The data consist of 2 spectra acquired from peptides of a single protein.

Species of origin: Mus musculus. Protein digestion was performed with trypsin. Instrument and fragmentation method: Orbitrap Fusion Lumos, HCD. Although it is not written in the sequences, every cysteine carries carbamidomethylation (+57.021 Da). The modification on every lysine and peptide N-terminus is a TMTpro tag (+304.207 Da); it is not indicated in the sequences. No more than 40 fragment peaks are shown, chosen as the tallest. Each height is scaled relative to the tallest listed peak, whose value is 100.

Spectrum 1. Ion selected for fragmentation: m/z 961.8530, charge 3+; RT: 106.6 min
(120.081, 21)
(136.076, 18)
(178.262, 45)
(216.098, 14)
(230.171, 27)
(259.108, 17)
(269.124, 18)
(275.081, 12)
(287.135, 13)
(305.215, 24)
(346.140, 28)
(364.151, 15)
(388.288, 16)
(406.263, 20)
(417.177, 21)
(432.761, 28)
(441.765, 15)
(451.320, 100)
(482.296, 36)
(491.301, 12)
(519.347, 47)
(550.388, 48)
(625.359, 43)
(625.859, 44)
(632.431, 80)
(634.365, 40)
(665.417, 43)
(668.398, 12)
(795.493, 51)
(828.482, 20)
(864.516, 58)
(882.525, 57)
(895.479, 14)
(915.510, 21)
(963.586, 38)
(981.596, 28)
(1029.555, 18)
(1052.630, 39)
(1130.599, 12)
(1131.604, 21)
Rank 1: TILYSVANTLVNCTNSYDVK [99%]
Ion assignments: y1 = 451.320, y2 = 550.388, y3 = 665.417, y4 = 828.482, y5 = 915.510, y6 = 1029.555, y7 = 1130.599, b1 = 406.263, b2 = 519.347, b3 = 632.431, b4 = 795.493, b5 = 882.525, b6 = 981.596, b7 = 1052.630, b5-H2O = 864.516, b6-H2O = 963.586, internal NT = 216.098, internal ANT-H2O = 269.124, internal NC = 275.081, internal ANT = 287.135, imm(Y) = 136.076, cleaved tag = 305.215

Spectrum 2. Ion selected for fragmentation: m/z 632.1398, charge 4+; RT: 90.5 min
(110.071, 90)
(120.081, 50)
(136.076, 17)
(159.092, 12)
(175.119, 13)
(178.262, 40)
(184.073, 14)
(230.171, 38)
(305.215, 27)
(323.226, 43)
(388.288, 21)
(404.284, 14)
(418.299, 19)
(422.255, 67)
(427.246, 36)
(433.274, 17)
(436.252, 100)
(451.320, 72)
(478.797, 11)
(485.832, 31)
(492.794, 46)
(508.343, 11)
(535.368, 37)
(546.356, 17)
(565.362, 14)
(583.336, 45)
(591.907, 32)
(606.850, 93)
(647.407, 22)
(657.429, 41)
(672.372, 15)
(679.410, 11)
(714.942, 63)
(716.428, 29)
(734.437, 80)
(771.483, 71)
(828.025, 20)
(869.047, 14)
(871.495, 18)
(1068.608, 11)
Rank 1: QITSHLLDMLVSKK [99%]
Ion assignments: y1 = 451.320, y3(2+) = 485.832, y4(2+) = 535.368, y5(2+) = 591.907, y6(2+) = 657.429, y7(2+) = 714.942, y8(2+) = 771.483, y9(2+) = 828.025, b1 = 433.274, b2 = 546.356, b3 = 647.407, b4 = 734.437, b5 = 871.495, b5(2+) = 436.252, b6(2+) = 492.794, b8(2+) = 606.850, b9(2+) = 672.372, b4-H2O = 716.428, b5-H2O(2+) = 427.246, imm(H) = 110.071, cleaved tag = 305.215

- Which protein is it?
  Protein unc-45 homolog B (Unc45b, Q8CGY6).

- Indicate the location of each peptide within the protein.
  QITSHLLDMLVSKK (277-290), TILYSVANTLVNCTNSYDVK (570-589).

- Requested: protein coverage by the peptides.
  The peptides cover 34 of the 931 residues, i.e. 4%.